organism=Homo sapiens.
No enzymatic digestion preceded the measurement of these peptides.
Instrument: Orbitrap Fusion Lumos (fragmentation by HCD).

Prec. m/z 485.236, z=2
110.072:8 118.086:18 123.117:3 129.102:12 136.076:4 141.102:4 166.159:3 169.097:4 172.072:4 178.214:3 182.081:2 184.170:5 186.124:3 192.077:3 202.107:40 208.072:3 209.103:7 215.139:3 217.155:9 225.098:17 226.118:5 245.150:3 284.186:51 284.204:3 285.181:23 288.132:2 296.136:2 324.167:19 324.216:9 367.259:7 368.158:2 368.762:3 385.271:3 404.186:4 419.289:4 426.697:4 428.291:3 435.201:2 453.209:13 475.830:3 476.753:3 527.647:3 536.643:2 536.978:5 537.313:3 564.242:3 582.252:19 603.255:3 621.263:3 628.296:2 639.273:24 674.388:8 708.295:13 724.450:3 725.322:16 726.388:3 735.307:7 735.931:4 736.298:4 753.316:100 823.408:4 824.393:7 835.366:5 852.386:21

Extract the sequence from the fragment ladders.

In neutral form, the 2+ precursor at m/z 485.236 has a mass of 968.457 Da.

Beginning at a proton (1.007), read the b ions from the N-terminus:
b2 225.098: +224.091 = a mass that would fit H + S
b3 324.167: +99.069 = V
b4 453.209: +129.042 = E
b5 582.252: +129.043 = E
b6 639.273: +57.021 = G
b7 753.316: +114.043 = N
b8 852.386: +99.070 = V
Whole peptide (MH+, less water) minus the last b ion: 99.07 = V

The steps fix {224.091}VEEGNVV, where a mass stands for residues that they leave open.

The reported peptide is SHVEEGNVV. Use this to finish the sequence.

SH weighs 224.091, for the gap of 224.091.
Its calculated mass is 968.456 Da, and the precursor gives 968.457.

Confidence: 99%
What each peak is:
y1: 118.086
y2: 217.155
b2: 225.098
b3: 324.167
b4: 453.209
b5: 582.252
b6: 639.273
b7: 753.316
b8: 852.386
b8^2+: 426.697
y6-H2O: 628.296
b4-H2O: 435.201
b5-H2O: 564.242
b6-H2O: 621.263
b7-H2O: 735.307
b7-H2O^2+: 368.158
b8-NH3: 835.366
a7: 725.322
a8: 824.393
GN internal: 172.072
Imm-H: 110.072